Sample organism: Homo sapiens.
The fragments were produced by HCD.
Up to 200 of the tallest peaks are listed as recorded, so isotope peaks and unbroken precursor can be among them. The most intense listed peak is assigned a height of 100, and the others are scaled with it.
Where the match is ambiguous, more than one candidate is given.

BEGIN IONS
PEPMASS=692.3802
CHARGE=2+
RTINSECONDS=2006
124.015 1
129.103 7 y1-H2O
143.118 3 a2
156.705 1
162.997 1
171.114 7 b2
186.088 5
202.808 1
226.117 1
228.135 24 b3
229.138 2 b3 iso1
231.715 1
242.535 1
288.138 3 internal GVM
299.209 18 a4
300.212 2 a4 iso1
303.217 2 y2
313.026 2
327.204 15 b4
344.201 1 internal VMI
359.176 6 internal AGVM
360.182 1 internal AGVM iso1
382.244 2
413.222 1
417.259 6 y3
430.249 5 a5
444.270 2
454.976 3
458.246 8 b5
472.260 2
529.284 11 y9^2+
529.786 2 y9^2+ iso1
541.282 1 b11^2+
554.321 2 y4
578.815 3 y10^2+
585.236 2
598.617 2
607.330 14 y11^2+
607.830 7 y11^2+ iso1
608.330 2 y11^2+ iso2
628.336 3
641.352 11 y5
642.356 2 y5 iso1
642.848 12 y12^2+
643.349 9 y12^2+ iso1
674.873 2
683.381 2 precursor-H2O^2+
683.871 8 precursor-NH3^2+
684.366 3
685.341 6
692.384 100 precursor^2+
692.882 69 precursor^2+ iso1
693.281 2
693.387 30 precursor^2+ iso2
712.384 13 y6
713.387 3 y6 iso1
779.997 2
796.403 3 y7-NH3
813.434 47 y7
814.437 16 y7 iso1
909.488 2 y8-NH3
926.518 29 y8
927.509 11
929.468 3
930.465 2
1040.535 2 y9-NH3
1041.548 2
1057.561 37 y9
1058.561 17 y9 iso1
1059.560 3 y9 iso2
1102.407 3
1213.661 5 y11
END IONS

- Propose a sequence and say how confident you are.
  - VAGVMITASHNRK: very high, 99%

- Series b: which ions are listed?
  b2, b3, b4, b5 and b11.

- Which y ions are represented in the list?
  y2, y3, y4, y5, y6, y7, y8, y9, y10, y11 and y12.